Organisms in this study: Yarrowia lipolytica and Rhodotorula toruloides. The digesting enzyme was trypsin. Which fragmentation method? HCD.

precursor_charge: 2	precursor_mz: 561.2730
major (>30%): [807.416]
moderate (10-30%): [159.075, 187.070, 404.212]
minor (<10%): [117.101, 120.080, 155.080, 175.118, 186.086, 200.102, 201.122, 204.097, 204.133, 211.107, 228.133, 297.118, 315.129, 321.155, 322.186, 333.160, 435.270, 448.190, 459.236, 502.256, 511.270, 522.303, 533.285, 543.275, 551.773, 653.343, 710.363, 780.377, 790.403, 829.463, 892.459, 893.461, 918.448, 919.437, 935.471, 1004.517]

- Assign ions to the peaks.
  175.12 = y1 +R, 322.19 = y2 +F, 435.27 = y3 +L, 522.30 = y4 +S, 653.34 = y5 +M, 710.36 = y6 +G, 807.42 = y7 +P, 404.21 = y7^2, 935.47 = y8 +Q, 187.07 = b2 +DA, 315.13 = b3 +Q, 918.45 = y8-NH3, 459.24 = y8-H2O^2, 297.12 = b3-H2O, 159.08 = a2, 155.08 = int(PG), 200.10 = int(AQ), 201.12 = int(SL), 120.08 = F immonium

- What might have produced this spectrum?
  {"DAQPGMSLFR": "very high, 99%"}

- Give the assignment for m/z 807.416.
  m/z 807.416 corresponds to y7, i.e. the last 7 residues (PGMSLFR), charge 1+.

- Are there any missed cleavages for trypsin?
  Zero.

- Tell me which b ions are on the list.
  b2 and b3.

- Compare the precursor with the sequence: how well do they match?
  The error is -1.9 ppm, given a calculated m/z of 561.2740.